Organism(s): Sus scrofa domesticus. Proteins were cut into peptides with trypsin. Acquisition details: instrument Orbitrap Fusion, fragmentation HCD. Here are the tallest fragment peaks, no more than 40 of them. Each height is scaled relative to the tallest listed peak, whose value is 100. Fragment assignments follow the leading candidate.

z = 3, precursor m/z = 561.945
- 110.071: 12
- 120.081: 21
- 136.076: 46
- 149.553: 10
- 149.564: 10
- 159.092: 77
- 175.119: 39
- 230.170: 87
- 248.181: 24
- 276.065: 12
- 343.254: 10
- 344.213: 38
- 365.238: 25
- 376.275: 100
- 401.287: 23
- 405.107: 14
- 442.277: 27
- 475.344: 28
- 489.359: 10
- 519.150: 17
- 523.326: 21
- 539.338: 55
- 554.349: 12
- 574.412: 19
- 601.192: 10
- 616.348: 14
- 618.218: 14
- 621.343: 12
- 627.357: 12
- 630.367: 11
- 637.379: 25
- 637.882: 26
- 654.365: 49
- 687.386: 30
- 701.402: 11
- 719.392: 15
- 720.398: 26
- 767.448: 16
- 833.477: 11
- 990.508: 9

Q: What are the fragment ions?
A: 376.275 = y1, 539.338 = y2, 654.365 = y3, 767.448 = y4, 276.065 = b2, 405.107 = b3, 519.150 = b4, 618.218 = b5, 601.192 = b5-NH3, 136.076 = immonium Y, 159.092 = immonium W, 230.170 = whole tag

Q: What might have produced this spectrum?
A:
1) C[Carbamidomethyl]DENVLWLDYK[TMT6plex]	99%

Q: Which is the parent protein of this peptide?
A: Pyruvate kinase (PKM, A0A0B8S031), residues 152 to 162.

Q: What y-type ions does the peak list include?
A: y1, y2, y3 and y4.

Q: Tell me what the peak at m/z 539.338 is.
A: The ion at m/z 539.338 is y2, corresponding to the last 2 residues (YK), charge 1+.